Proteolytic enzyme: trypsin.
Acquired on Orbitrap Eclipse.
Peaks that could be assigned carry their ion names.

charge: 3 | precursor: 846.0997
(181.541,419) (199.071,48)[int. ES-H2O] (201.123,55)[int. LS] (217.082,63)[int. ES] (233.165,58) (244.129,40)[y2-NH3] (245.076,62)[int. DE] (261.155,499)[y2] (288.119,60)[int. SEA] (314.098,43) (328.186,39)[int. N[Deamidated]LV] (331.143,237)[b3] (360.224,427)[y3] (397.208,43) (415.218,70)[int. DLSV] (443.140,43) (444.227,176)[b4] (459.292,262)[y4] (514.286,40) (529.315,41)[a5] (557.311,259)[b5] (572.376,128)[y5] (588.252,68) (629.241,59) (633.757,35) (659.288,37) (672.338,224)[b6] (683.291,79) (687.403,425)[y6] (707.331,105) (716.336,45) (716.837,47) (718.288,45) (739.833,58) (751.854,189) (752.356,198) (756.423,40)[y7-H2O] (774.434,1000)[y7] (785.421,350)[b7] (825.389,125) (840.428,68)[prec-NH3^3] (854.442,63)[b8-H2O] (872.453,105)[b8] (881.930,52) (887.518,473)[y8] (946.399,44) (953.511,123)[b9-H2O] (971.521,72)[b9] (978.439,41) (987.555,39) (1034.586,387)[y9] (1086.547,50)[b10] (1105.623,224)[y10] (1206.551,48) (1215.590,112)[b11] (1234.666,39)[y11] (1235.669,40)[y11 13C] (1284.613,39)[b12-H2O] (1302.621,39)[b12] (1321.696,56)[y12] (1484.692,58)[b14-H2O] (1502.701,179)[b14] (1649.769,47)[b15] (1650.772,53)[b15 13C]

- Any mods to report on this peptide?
  Yes. The peptide carries the following: deamidation on N18.

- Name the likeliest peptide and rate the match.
  1. MAQLLDLSVDESEAFLSN[Deamidated]LVVNK - 99%

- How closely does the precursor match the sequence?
  Taking 846.0999 as the calculated m/z, the error equals -0.2 ppm.

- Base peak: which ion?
  The annotation at m/z 774.434 is y7, which stands for the last 7 residues (SNLVVNK), charge 1+.